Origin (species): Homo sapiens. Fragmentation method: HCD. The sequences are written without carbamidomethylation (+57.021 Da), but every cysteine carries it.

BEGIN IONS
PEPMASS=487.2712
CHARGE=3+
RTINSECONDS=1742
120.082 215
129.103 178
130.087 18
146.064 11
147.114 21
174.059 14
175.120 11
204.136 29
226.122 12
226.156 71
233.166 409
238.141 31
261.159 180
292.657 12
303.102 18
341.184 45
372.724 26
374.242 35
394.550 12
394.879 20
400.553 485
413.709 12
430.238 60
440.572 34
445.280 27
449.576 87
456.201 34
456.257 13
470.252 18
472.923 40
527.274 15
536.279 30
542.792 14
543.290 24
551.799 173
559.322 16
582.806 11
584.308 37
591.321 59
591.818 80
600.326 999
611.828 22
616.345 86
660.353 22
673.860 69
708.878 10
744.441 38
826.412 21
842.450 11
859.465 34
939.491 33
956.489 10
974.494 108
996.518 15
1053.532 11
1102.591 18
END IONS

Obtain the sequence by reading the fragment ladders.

With a charge of 3+, the precursor at m/z 487.2712 amounts to 1458.792 Da as a neutral molecule.

Beginning at water plus a proton (19.018), read the y ions from the C-terminus:
y1 147.114: +128.096 = K
y2 204.136: +57.022 = G
y4 374.242: +170.106 = possibly A + V, or G + L/I
y5 445.280: +71.038 = A
y6 559.322: +114.042 = N
y7 616.345: +57.023 = G
y8 744.441: +128.096 = K
y9 859.465: +115.024 = D
y10 974.494: +115.029 = D
y11 1102.591: +128.097 = K
Difference between MH+ and the last y ion: 357.21 = a gap, left open

These singly charged ions give only part of the sequence: <gap 357.21>KDDKGNA<gap 170.106>GK.

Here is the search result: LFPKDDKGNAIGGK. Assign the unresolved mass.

Gap 357.21 -> LFP (357.205)
Gap 170.106 -> IG (170.106)
Calculated mass 1458.783 Da; observed 1458.792 Da.

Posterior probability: 0.99
Matched peaks:
* 147.114 = y1
* 204.136 = y2
* 374.242 = y4
* 445.280 = y5
* 559.322 = y6
* 616.345 = y7
* 744.441 = y8
* 372.724 = y8^2+
* 859.465 = y9
* 430.238 = y9^2+
* 974.494 = y10
* 1102.591 = y11
* 551.799 = y11^2+
* 400.553 = y12^3+
* 673.860 = y13^2+
* 449.576 = y13^3+
* 261.159 = b2
* 600.326 = b11^2+
* 129.103 = y1-H2O
* 130.087 = y1-NH3
* 956.489 = y10-H2O
* 542.792 = y11-H2O^2+
* 543.290 = y11-NH3^2+
* 584.308 = b5-NH3
* 292.657 = b5-NH3^2+
* 591.321 = b11-H2O^2+
* 591.818 = b11-NH3^2+
* 233.166 = a2
* 226.156 = PK internal
* 341.184 = PKD internal
* 120.082 = immonium F